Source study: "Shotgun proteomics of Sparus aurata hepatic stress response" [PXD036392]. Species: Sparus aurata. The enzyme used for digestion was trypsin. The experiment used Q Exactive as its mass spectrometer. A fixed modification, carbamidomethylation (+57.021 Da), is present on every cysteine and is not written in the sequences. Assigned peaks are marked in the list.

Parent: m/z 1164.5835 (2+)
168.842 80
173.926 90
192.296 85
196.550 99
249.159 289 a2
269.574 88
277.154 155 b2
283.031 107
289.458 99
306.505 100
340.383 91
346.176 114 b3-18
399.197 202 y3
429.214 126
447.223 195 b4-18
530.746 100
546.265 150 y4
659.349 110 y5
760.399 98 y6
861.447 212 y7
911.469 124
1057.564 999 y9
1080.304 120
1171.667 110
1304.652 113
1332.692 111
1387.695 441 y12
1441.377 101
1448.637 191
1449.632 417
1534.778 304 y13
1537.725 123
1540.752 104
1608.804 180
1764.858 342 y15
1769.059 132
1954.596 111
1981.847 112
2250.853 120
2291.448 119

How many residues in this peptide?
Its length is 20 residues.

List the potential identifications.
YISTVTEFGCIPVTTLFHDK (0.99)

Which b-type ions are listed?
b2.